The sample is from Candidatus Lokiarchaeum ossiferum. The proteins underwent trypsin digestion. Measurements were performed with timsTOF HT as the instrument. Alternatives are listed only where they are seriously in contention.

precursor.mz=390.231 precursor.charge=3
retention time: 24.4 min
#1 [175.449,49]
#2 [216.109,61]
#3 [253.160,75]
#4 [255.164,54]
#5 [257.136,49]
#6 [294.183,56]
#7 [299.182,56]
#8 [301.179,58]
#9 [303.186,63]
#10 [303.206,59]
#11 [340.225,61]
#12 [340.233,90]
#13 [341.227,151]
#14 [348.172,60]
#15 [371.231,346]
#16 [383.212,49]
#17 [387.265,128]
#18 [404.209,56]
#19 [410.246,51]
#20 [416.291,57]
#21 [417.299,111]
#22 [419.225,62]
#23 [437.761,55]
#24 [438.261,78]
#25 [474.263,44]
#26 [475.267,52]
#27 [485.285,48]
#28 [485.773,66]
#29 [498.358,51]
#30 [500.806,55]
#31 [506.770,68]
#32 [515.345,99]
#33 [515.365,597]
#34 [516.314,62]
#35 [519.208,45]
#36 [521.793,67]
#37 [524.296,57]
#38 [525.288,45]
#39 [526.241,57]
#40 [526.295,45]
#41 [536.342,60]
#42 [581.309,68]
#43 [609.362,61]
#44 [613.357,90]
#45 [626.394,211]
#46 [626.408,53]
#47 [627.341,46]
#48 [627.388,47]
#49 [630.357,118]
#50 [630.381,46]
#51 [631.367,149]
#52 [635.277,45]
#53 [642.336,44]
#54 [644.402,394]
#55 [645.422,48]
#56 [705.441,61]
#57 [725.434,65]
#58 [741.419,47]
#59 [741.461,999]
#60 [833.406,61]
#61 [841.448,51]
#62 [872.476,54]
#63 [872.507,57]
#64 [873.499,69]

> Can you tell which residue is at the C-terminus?
K, lysine.

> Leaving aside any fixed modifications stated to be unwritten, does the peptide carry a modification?
No.

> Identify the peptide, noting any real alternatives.
- KAPMPEVLRK (prob. 99%)

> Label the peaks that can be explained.
y(6)^2+ at 371.23, y(3) at 416.29, y(8)^2+ at 485.29, y(4) at 515.37, b(5) at 525.29, y(5)-H2O at 626.39, y(5)-NH3 at 627.39, y(5) at 644.40, y(6) at 741.46, y(7) at 872.51

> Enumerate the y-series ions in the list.
y3, y4, y5, y6, y7 and y8.

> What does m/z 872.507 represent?
The peak at m/z 872.507 is the ion y(7), which here means the last 7 residues (MPEVLRK), charge 1+.

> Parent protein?
Transcription initiation factor IIB (NEF87_001884, A0ABY6HT01), residues 244 to 253.